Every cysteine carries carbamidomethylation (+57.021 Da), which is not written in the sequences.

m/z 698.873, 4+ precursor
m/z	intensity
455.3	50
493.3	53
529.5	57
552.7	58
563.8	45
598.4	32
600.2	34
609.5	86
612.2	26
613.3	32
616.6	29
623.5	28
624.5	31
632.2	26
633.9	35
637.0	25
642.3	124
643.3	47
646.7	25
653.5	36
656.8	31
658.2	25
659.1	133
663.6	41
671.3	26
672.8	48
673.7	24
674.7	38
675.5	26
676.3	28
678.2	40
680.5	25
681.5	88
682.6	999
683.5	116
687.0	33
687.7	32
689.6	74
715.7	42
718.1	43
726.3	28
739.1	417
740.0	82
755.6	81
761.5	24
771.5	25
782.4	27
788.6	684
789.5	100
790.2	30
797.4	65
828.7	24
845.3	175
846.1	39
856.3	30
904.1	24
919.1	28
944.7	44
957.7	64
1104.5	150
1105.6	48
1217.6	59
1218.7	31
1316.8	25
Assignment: ASEQLLEEGFIVLPYTSDDVVLARK
Probability: 90%
Modified residues: none
Elemental formula: C126H202N30O41
Calculated monoisotopic mass: 2791.4644 Da
Protein match: Thiazole synthase (thiG, O31618)
Location: 118-142
Order not fixed by the main ion series: A1-L6, E8-F10, P14-K25
Assignments:
b11(2+)	609.5
b6	642.3
b6 13C	643.3
b12(2+)	659.1
y12(2+)	682.6
y13(2+)	739.1
y20(3+) or b14-17(2+)	755.6
b7	771.5
y14(2+)	788.6
y15(2+) or b15(2+)	845.3
b10	1104.5
b10 13C	1105.6
b11	1217.6
b11 13C	1218.7

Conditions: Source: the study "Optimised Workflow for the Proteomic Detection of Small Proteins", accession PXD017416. Organism(s): Bacillus subtilis subsp. subtilis str. 168. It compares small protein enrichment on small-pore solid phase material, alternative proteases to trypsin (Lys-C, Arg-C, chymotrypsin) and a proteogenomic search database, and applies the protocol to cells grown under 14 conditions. Sample details: strain: 168 trp+; material: cells (intracellular proteins); extract: Lys-C digest; method: LTQ Orbitrap Elite, CID. The digesting enzyme was trypsin. The spectra were recorded with CID fragmentation. Low-resolution MS/MS; allow 0.5 m/z on fragment masses.